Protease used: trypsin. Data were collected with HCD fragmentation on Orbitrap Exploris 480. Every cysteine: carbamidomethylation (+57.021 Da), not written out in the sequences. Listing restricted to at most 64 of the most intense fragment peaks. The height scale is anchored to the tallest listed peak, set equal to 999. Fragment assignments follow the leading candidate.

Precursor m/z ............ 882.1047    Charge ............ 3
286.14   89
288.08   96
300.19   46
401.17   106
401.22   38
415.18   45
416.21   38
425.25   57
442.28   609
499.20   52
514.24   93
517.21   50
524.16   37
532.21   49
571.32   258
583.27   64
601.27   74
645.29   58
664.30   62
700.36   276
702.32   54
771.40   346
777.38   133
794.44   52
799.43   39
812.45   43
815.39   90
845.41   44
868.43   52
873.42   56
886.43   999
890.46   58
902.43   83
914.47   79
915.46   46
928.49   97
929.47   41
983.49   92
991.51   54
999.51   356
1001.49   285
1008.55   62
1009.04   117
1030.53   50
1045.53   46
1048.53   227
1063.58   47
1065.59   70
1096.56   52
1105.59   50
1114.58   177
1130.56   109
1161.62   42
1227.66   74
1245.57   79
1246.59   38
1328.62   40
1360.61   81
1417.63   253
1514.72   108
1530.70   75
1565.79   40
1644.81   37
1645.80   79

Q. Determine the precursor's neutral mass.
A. With 1.00728 as the proton mass, (m/z − 1.00728) × 3 = 2643.292 Da.

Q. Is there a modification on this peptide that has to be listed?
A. Nope.

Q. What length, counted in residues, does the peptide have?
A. 25 residues long.

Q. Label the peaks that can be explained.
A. 442.28 = y4; 571.32 = y5; 700.36 = y6; 771.40 = y7; 886.43 = y8; 999.51 = y9; 1130.56 = y10; 1245.57 = y11; 1360.61 = y12; 1417.63 = y13; 1530.70 = y14; 300.19 = b3; 601.27 = b6; 845.41 = b8; 902.43 = b9; 1001.49 = b10; 1114.58 = b11; 1227.66 = b12; 1514.72 = b15; 1645.80 = b16; 425.25 = y4-NH3; 868.43 = y8-H2O; 583.27 = b6-H2O; 983.49 = b10-H2O; 1096.56 = b11-H2O; 286.14 = int(IGD); 288.08 = int(GDD); 401.17 = int(LGDD); 401.22 = int(PFGV); 415.18 = int(IGDE)

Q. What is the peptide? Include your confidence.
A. SVIGDEPFGVLLGDDMIDAEEPGIR
Confidence: good

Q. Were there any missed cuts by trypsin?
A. Count: 0.